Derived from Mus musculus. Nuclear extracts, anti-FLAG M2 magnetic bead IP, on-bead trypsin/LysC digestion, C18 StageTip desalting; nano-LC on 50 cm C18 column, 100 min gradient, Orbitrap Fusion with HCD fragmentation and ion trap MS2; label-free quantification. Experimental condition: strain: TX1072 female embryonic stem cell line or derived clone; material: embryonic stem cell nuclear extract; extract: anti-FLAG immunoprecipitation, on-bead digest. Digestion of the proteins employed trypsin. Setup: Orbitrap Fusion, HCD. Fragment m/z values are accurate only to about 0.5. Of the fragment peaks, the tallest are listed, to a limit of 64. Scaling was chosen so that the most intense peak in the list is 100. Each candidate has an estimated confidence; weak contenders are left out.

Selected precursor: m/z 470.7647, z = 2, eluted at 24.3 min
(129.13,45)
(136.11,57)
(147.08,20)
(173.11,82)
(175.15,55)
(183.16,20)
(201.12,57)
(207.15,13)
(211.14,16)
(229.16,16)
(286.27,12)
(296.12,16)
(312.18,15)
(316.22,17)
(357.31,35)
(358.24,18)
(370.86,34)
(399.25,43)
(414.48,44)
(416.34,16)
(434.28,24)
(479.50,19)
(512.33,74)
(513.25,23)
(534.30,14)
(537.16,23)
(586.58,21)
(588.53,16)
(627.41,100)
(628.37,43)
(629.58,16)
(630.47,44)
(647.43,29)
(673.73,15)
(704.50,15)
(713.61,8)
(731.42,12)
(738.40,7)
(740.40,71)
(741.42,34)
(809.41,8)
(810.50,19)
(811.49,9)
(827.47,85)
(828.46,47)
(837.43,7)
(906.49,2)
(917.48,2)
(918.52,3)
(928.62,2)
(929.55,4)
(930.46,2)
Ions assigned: y1 +R 175.15; y2 +H 312.18; y3 +S 399.25; y4 +L 512.33; y5 +D 627.41; y6 +L 740.40; y6(2+) 370.86; y7 +S 827.47; y7(2+) 414.48; b2 +LS 201.12; y7-H2O 809.41; y7-NH3 810.50; b2-H2O 183.16; a2 173.11; a3 286.27; a7 738.40; y4 13C 513.25; y5 13C 628.37; y6 13C 741.42; y7-NH3 13C 811.49; y7 13C 828.46
Interpretation: LSLDLSHR
How sure: very strong
Calculated mass: 939.5138 Da | Explained intensity: 62% | Source protein: Disks large homolog 5 (Dlg5, E9Q9R9) | Protein positions: 1231-1238